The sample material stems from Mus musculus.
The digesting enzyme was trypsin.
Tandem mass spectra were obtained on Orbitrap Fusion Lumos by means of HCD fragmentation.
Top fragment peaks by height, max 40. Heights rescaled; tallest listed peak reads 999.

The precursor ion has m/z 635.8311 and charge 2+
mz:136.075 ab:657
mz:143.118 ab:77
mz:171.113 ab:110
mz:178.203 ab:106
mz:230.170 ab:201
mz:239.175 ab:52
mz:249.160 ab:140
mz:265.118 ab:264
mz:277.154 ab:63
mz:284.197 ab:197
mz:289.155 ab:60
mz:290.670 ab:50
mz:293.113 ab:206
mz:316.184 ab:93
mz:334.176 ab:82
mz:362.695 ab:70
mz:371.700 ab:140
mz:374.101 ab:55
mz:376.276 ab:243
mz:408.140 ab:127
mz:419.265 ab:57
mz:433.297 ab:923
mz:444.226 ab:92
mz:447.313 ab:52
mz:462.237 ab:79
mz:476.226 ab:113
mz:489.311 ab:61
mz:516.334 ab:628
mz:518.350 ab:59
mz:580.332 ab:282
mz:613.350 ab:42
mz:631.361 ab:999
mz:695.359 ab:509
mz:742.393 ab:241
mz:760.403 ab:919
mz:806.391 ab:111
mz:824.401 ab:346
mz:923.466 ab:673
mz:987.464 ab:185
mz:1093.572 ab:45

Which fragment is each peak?
376.276 y1, 433.297 y2, 580.332 y3, 695.359 y4, 824.401 y5, 987.464 y6, 171.113 b2, 284.197 b3, 516.334 y3-CH4SO, 631.361 y4-CH4SO, 760.403 y5-CH4SO, 806.391 y5-H2O, 923.466 y6-CH4SO, 1093.572 y8-CH4SO, 143.118 a2, 334.176 internal GIY, 408.140 internal YED, 136.075 imm. Y, 230.170 cleaved tag

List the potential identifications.
LGIYEDM(+15.99)GK(+229.16)
Match confidence: secure

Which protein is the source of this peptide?
Alpha-N-acetylgalactosaminidase (Naga, Q9QWR8), residues 116 to 124.

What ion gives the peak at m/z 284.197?
The peak at m/z 284.197 is the ion b3, which here means the first 3 residues (LGI), charge 1+.

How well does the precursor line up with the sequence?
Against the calculated m/z of 635.8312, the error is -0.1 ppm.

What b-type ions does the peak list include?
b2 and b3.